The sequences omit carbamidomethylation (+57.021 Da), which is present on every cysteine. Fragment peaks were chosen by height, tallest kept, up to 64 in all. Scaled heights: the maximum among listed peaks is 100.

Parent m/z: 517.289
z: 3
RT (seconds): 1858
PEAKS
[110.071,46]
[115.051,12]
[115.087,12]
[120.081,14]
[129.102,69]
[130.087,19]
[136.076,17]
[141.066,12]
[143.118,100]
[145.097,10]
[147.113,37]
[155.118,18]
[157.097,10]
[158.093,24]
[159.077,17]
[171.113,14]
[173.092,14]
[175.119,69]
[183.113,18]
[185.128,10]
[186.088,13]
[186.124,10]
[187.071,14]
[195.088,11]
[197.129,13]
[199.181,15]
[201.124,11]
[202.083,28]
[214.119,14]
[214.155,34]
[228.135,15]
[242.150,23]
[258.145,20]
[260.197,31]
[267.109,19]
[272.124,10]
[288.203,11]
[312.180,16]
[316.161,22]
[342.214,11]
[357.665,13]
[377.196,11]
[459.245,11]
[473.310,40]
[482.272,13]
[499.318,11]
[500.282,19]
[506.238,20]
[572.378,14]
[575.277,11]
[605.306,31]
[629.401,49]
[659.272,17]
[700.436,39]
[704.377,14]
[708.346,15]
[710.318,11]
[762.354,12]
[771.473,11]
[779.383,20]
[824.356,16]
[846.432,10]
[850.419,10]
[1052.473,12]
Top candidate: SNIGHAQAAAGVGGVIK, almost certain, 99%
Modified residues: none
Formula: C66H112N22O21
Theoretical neutral mass: 1548.8372 Da
Matched intensity: 36%
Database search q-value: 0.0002
Neutral mass: 1548.845 Da
What each peak is: [(147.113, "y1"), (260.197, "y2"), (473.310, "y5"), (572.378, "y6"), (629.401, "y7"), (700.436, "y8"), (771.473, "y9"), (202.083, "b2"), (708.346, "b7"), (779.383, "b8"), (850.419, "b9"), (129.102, "y1-H2O"), (130.087, "y1-NH3"), (762.354, "b8-NH3"), (214.119, "AAA internal"), (228.135, "AGV internal"), (110.071, "Imm-H")]

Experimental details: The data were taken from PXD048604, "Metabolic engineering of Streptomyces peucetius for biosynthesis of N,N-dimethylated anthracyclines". Material from Streptomyces peucetius subsp. caesius was analysed. Peptides were produced with trypsin as the protease. MS instrument: Q Exactive HF | fragmentation: HCD.